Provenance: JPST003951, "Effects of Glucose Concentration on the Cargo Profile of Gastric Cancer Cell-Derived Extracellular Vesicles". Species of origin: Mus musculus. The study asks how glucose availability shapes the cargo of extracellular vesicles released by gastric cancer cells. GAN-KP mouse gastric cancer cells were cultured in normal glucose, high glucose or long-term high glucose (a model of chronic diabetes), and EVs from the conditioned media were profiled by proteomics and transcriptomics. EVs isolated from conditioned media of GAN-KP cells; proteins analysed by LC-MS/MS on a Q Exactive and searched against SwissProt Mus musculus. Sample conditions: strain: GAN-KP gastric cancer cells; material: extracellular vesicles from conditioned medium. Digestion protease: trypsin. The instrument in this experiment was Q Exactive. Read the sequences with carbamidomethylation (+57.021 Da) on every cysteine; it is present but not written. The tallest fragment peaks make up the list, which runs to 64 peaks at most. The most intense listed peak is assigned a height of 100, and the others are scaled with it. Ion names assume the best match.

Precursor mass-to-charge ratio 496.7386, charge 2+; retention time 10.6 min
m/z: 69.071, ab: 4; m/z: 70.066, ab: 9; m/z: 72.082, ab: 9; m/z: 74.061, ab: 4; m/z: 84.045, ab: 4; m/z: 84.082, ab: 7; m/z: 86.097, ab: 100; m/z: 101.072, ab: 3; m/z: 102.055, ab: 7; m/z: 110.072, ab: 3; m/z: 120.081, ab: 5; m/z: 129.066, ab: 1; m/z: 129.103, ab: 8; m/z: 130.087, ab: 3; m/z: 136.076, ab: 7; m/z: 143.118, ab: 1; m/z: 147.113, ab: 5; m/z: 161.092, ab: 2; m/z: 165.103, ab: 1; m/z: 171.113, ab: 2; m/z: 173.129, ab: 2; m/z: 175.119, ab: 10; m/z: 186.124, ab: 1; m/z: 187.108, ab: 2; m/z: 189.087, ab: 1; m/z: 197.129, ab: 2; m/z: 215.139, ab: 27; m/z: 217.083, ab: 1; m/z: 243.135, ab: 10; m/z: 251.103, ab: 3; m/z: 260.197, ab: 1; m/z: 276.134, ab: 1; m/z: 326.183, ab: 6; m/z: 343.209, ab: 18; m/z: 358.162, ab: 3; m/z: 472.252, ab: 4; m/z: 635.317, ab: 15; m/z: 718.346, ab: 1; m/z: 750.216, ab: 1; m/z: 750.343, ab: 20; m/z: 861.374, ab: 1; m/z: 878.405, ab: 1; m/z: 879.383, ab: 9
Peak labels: immonium L/I 86.097, a2+ 215.139, y6+ 750.343, y3+ 343.209, y5+ 635.317, y1+ 175.119, b2+ 243.135, immonium P 70.066, y7+ 879.383, immonium Y 136.076, immonium E 102.055, y3-NH3+ 326.183, y4+ 472.252, immonium E-H2O 84.045, b3+ 358.162, y7-H2O+ 861.374
What it could be:
1. IEDYEPAR 0.99
Mods: none
Chemical formula: C43H65N11O16
Calculated monoisotopic mass: 991.4611 Da
Matched intensity: 76%
Cleavages seen: 6 of 7
Species: Mus musculus
Neutral mass: 991.463 Da
Order not fixed by the main ion series: P6-A7